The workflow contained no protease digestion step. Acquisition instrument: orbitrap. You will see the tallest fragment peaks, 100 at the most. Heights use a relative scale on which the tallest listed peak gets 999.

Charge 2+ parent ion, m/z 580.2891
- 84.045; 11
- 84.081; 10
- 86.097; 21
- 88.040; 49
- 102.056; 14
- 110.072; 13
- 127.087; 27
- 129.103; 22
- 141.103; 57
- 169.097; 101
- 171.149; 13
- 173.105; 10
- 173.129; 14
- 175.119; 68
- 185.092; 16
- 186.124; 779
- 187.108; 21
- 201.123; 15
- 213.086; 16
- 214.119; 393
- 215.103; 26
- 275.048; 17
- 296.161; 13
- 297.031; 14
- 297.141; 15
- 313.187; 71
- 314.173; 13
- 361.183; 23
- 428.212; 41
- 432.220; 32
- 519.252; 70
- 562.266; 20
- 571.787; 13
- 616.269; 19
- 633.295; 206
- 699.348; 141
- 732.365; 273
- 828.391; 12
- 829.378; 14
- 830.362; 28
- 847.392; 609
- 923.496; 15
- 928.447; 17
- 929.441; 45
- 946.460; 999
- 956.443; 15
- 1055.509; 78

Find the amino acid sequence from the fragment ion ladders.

The precursor's neutral mass is 1158.564 Da, given m/z 580.2891 and charge 2+.

Series: y; read from: C-terminus; start: water plus a proton (19.018):
y1 175.119: +156.101 = R
y? 361.183: +186.064 = a gap, perhaps W, or A + D, or E + G
y? 432.220: +71.037 = A
y? 519.252: +87.032 = S
y? 633.295: +114.043 = N
y? 732.365: +99.070 = V
y? 847.392: +115.027 = D
y? 946.460: +99.068 = V
Interval from the last y ion to the full peptide (MH+): 213.11 = a gap, perhaps G + R, or N + V

In the b series, reading runs from the N-terminus and begins at a proton (1.007):
b2 214.119: +213.112 = a gap, perhaps G + R, or N + V
b3 313.187: +99.068 = V
b4 428.212: +115.025 = D

From these steps alone: <gap 213.112>VDVNSA<gap 186.064>R.

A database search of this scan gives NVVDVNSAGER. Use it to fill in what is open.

213.112: NV, 213.111 by calculation
186.064: GE, 186.064 by calculation
Its calculated mass is 1158.563 Da, and the precursor gives 1158.564.

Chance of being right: 99%
Fragment ions:
mz,ion
84.045,E-H2O immonium
88.040,D immonium
102.056,E immonium
175.119,y1
186.124,a2
187.108,int VD-CO
214.119,b2
215.103,int VD
296.161,b3-NH3
313.187,b3
314.173,int VVD
361.183,y3
428.212,b4
432.220,y4
519.252,y5
616.269,y6-NH3
633.295,y6
732.365,y7
829.378,y8-H2O
830.362,y8-NH3
847.392,y8
928.447,y9-H2O
929.441,y9-NH3
946.460,y9